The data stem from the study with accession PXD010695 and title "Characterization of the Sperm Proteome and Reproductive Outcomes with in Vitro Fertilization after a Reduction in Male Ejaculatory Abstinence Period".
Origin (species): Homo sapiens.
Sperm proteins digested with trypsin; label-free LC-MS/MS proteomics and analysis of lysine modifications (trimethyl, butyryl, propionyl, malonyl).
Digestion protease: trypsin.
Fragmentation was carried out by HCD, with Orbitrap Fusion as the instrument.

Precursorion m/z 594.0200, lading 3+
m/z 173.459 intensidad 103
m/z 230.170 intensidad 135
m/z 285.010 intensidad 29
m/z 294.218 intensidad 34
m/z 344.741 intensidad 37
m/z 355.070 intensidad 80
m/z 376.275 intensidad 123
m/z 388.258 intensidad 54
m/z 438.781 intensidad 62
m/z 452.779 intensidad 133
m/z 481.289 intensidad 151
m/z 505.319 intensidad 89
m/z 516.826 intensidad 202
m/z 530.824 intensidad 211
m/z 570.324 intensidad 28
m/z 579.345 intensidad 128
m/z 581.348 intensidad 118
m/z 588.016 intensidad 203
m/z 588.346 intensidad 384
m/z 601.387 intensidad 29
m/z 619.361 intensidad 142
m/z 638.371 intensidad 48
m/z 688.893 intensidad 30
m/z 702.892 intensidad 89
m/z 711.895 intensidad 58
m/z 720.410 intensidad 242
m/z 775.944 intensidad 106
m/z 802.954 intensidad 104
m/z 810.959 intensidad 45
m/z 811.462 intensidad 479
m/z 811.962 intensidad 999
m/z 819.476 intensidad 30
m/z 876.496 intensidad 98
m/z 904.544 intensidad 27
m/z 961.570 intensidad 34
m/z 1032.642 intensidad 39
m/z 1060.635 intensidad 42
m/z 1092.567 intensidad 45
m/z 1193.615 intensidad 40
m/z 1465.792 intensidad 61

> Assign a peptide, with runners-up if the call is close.
[+229.1629]-K[+229.1629]TSEGVTNEK[+229.1629] - very strong

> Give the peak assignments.
376.275 (y1), 505.319 (y2), 619.361 (y3), 720.410 (y4), 819.476 (y5), 876.496 (y6), 1092.567 (y8), 1193.615 (y9), 294.218 (b1(2+)), 344.741 (b2(2+)), 388.258 (b3(2+)), 904.544 (b4), 452.779 (b4(2+)), 961.570 (b5), 481.289 (b5(2+)), 1060.635 (b6), 530.824 (b6(2+)), 581.348 (b7(2+)), 638.371 (b8(2+)), 702.892 (b9(2+)), 1032.642 (a6), 588.016 (precursor-18(3+)), 588.346 (precursor-17(3+)), 230.170 (tag ion)

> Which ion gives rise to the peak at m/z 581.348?
Identity of m/z 581.348: b7(2+) - the first 7 residues (KTSEGVT), charge 2+.

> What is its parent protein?
Peptidyl-prolyl cis-trans isomerase FKBP5 (FKBP5, Q13451), residues 432 to 441.

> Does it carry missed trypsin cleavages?
Total missed: 1 (after K1).